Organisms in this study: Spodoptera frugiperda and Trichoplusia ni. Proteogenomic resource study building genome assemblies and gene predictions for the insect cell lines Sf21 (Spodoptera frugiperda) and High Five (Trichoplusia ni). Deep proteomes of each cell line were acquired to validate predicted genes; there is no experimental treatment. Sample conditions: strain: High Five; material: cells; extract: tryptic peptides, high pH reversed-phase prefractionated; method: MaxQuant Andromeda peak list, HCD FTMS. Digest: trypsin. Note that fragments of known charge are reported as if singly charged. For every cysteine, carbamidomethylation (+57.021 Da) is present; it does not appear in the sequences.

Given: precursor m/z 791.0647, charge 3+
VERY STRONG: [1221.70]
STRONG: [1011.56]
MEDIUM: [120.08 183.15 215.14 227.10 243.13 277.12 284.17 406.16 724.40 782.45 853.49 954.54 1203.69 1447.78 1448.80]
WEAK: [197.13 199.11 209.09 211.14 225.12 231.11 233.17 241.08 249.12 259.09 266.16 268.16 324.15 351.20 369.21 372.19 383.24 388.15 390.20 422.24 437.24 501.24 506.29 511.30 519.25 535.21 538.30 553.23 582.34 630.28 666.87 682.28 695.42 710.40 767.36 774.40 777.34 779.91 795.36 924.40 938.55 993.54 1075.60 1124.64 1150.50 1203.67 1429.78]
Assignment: ELFEEFEPEPLGTASLAQVHK (prob. 99%)
Modifications: none
Calculated monoisotopic mass: 2370.1743 Da
Intensity explained: 93%
Observed mass: 2370.172 Da
Identified fragments: 120.08 immonium F | 183.15 int(PL-CO) | 199.11 int(EP-CO) | 209.09 int(EP-H2O) | 211.14 int(PL) | 215.14 a2 | 225.12 b2-H2O | 227.10 int(EP) | 243.13 b2 | 249.12 int(FE-CO) | 266.16 y2-H2O | 277.12 int(FE) | 284.17 y2 | 324.15 int(PEP) | 369.21 int(PLGT) | 372.19 b3-H2O | 383.24 y3 | 388.15 int(FEE-H2O) | 390.20 b3 | 406.16 int(FEE) | 437.24 int(PEPL) | 501.24 b4-H2O | 506.29 y10++ | 511.30 y4 | 519.25 b4 | 535.21 int(EEFE) | 553.23 int(FEEF) | 582.34 y5 | 630.28 b5-H2O | 666.87 y13-H2O++ | 695.42 y6 | 724.40 y14++ | 767.36 a6 | 777.34 b6-H2O | 779.91 y15-H2O++ | 782.45 y7 | 795.36 b6 | 853.49 y8 | 924.40 b7 | 954.54 y9 | 993.54 y10-H2O | 1011.56 y10 | 1124.64 y11 | 1150.50 b9 | 1203.69 y12-H2O | 1221.70 y12 | 1429.78 y14-H2O | 1447.78 y14 | 1448.80 y14 M+1